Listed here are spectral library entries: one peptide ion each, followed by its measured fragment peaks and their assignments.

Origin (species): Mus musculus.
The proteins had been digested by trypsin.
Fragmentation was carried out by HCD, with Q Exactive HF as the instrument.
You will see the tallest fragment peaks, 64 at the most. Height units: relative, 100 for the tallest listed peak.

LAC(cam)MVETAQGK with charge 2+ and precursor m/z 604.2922
120.080: 59; 129.102: 100 "y1-H2O"; 130.065: 4; 130.086: 29 "y1-NH3"; 133.043: 72 "imm. C(cam)"; 136.075: 25;
143.117: 5; 147.112: 32 "y1"; 157.133: 43 "a2"; 159.089: 4; 175.118: 40; 185.128: 26 "b2";
199.181: 4; 202.155: 5; 204.134: 43 "y2"; 213.086: 4; 216.078: 38; 216.098: 25;
218.148: 5; 219.148: 9; 223.360: 16; 229.098: 5; 232.073: 18 "internal AC(cam)"; 244.163: 4;
249.096: 5; 254.149: 19; 263.845: 4; 264.082: 25 "internal C(cam)M-CO"; 267.106: 4; 272.171: 8;
283.140: 4 "internal TAQ-H2O"; 292.077: 30 "internal C(cam)M"; 301.148: 6 "internal TAQ"; 304.954: 6; 304.989: 5; 314.181: 8 "y3-H2O";
315.165: 15 "y3-NH3"; 317.162: 5 "y6++"; 329.180: 17; 332.191: 24 "y3"; 345.158: 47 "b3"; 363.115: 7 "internal AC(cam)M";
383.188: 4; 391.145: 8 "internal C(cam)MV"; 403.230: 29 "y4"; 434.182: 4; 504.279: 36 "y5"; 615.297: 6 "y6-H2O";
633.319: 49 "y6"; 732.390: 55 "y7"; 734.407: 6; 863.421: 40 "y8"; 1023.455: 23 "y9"; 1024.481: 4;
1078.492: 15; 1079.510: 6; 1094.477: 6 "y10"
Reliability: confident

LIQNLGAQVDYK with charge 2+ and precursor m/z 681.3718
120.080: 44; 129.102: 89 "y1-H2O"; 130.065: 10; 130.086: 39 "y1-NH3"; 132.081: 10; 136.076: 54 "imm. Y";
147.112: 46 "y1"; 159.091: 100; 173.127: 9; 175.119: 83; 178.133: 10; 185.164: 9;
187.143: 10; 199.180: 89 "a2"; 200.104: 8; 200.140: 11; 215.137: 7; 223.155: 81;
225.098: 10; 226.082: 10; 227.174: 23 "b2"; 228.113: 10; 235.119: 7; 242.149: 21 "internal LGA";
243.108: 32; 244.164: 8; 246.123: 19; 251.150: 61; 257.123: 23 "internal GAQ"; 272.069: 31;
272.171: 9; 290.156: 8; 304.957: 9; 310.176: 59 "y2"; 311.174: 9; 343.163: 10 "internal QVD";
355.236: 7 "b3"; 356.191: 34 "internal IQN"; 359.101: 23; 392.200: 7; 396.187: 22; 409.230: 44;
425.201: 27 "y3"; 510.278: 10; 518.190: 8; 524.271: 19 "y4"; 527.169: 19; 641.318: 8;
652.327: 11 "y5"; 663.333: 9; 723.363: 11 "y6"; 728.344: 23; 729.350: 30; 780.385: 71 "y7";
815.375: 41; 816.384: 68; 891.473: 8; 893.467: 27 "y8"; 910.440: 26; 1007.512: 23 "y9";
1112.500: 59; 1118.547: 10 "y10-NH3"; 1135.555: 9; 1225.577: 29
Reliability: confident

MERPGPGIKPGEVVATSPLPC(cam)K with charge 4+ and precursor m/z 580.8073
127.086: 7 "internal PG-CO"; 129.102: 16 "y1-H2O"; 143.118: 3; 147.112: 6 "y1"; 155.081: 20 "internal PG"; 155.117: 28;
161.092: 4; 171.075: 8; 175.119: 4; 183.149: 12 "internal PL-CO"; 201.106: 4; 203.121: 30;
211.144: 5 "internal PL"; 229.100: 3; 230.095: 8 "internal PC(cam)-CO"; 231.117: 6; 258.090: 21 "internal PC(cam)"; 276.101: 4;
284.123: 24 "internal PGE"; 286.118: 7; 301.150: 4; 307.142: 16 "y2"; 307.669: 14 "y5++"; 355.198: 7 "b10+++";
383.191: 19 "internal PGEV"; 386.184: 5 "y3-H2O"; 404.195: 100 "y3"; 406.192: 5; 412.219: 5 "internal KPGE"; 417.191: 18 "b3";
418.243: 12; 437.726: 13; 466.231: 5; 482.263: 5 "internal PGEVV"; 511.286: 10; 517.281: 8 "y4";
533.265: 21; 610.357: 3; 614.331: 30 "y5"; 616.328: 5; 625.319: 11 "b12++"; 646.350: 22;
660.851: 11; 674.854: 24 "b13++"; 675.847: 5; 701.363: 10 "y6"; 710.380: 6; 710.892: 6;
724.389: 9 "b14++"; 725.336: 6 "b7"; 777.389: 13; 801.425: 4 "b16-H2O++"; 802.413: 9 "y7"; 810.428: 15 "b16++";
811.420: 6; 838.420: 25 "b8"; 855.448: 13; 873.450: 8 "y8"; 874.442: 12; 931.463: 52;
933.497: 3; 966.518: 15 "b9"; 1062.507: 8; 1065.584: 5
Reliability: confident